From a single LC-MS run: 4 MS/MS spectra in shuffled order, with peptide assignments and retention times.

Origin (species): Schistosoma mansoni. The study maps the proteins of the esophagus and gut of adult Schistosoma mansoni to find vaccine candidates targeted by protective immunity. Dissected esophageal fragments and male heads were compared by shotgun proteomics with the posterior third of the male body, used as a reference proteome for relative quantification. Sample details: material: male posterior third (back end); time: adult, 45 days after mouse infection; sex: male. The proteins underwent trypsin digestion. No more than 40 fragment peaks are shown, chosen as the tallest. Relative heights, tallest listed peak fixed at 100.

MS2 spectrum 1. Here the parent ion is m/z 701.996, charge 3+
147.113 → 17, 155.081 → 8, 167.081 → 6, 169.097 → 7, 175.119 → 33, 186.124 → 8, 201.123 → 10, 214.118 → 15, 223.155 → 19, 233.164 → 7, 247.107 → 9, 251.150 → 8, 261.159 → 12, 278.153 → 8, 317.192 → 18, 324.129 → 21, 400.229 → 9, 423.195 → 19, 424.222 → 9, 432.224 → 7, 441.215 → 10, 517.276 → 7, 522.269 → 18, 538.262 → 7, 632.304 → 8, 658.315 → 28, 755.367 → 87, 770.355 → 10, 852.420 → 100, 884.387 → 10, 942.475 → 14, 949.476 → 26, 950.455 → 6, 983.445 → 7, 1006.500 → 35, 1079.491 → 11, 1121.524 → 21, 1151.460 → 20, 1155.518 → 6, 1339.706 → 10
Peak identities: 175.119 -> y1+ +R | 317.192 -> y3+ +AA | 432.224 -> y4+ +D | 658.315 -> y6+ +PE | 755.367 -> y7+ +P | 852.420 -> y8+ +P | 949.476 -> y9+ +P | 1006.500 -> y10+ +G | 1121.524 -> y11+ +D | 324.129 -> b3+ +GEH | 423.195 -> b4+ +V | 522.269 -> b5+ +V | 770.355 -> b7+ +TM(ox) | 884.387 -> b8+ +N | 983.445 -> b9+ +V | 1155.518 -> b11+ +DG | 950.455 -> y18-H2O++ | 155.081 -> internal GP | 186.124 -> internal NV-CO | 201.123 -> internal VT | 214.118 -> internal NV
Match: GEHVVTM(ox)NVDGPPPPEDAAR [confident, 99%]
Retention time: 51.6 min

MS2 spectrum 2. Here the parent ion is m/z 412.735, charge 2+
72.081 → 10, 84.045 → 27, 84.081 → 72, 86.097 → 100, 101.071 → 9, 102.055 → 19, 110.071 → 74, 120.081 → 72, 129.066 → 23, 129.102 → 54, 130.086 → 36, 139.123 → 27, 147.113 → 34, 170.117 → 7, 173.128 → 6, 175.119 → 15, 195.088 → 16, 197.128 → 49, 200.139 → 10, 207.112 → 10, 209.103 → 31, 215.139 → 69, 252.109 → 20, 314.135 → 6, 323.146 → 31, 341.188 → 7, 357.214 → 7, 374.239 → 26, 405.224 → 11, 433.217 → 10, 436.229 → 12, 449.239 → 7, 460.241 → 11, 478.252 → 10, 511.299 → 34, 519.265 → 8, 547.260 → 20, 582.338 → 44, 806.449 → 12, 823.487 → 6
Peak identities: 147.113 -> y1+ +K | 374.239 -> y3+ +NL | 511.299 -> y4+ +H | 582.338 -> y5+ +A | 129.102 -> y1-H2O+ | 130.086 -> y1-NH3+ | 357.214 -> y3-NH3+ | 433.217 -> b4-H2O+ | 547.260 -> b5-H2O+ | 102.055 -> a1+ | 215.139 -> a2+ | 209.103 -> internal AH | 252.109 -> internal HN | 323.146 -> internal AHN | 436.229 -> internal IAHN | 84.045 -> imm. E-H2O | 84.081 -> imm. K-NH3 | 86.097 -> imm. L/I | 110.071 -> imm. H
Match: EIAHNLK [fairly confident, 95%]
Retention time: 13.9 min

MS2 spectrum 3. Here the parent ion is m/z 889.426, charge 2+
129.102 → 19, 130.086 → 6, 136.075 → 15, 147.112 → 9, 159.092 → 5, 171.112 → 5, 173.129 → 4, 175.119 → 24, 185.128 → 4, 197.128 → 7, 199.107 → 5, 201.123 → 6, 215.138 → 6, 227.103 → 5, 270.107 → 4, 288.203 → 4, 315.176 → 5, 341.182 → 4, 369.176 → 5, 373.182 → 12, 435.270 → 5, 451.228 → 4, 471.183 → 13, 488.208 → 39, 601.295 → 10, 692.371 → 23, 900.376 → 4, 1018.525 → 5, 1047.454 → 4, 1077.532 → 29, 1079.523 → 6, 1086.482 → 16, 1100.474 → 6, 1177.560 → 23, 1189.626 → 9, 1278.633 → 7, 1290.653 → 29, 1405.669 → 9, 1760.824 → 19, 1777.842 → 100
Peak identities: 175.119 -> y1+ +R | 288.203 -> y2+ +L | 435.270 -> y3+ +F | 692.371 -> y5+ +QE | 1177.560 -> y9+ | 1290.653 -> y10+ +I | 1405.669 -> y11+ +D | 373.182 -> b3+ +RTD | 488.208 -> b4+ +D | 601.295 -> b5+ +I | 1086.482 -> b9+ | 471.183 -> b4-NH3+ | 1777.842 -> parent+ | 159.092 -> imm. W
Match: RTDDIPSWDQEFLR [confident, 99%]
Retention time: 119.6 min

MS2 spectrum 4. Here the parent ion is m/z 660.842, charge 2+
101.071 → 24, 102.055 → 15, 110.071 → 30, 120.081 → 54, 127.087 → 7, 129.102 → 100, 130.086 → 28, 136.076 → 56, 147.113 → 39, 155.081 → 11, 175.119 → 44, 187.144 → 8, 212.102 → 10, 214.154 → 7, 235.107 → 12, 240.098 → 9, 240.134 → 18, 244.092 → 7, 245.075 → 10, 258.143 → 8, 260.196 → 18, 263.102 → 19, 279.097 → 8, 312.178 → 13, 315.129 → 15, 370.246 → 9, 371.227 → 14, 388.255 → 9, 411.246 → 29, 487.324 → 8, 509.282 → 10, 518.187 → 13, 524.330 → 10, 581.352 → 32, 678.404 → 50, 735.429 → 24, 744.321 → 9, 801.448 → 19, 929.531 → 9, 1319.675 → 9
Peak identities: 147.113 -> y1+ +K | 260.196 -> y2+ +L | 388.255 -> y3+ +Q | 487.324 -> y4+ +V | 801.448 -> y7+ +DQA | 263.102 -> b2+ +FD | 129.102 -> y1-H2O+ | 130.086 -> y1-NH3+ | 370.246 -> y3-H2O+ | 371.227 -> y3-NH3+ | 235.107 -> a2+ | 315.129 -> internal DQA | 101.071 -> imm. Q | 102.055 -> imm. E | 120.081 -> imm. F
Match: FDEKDQAVQLK [confident, 99%]
Retention time: 38.6 min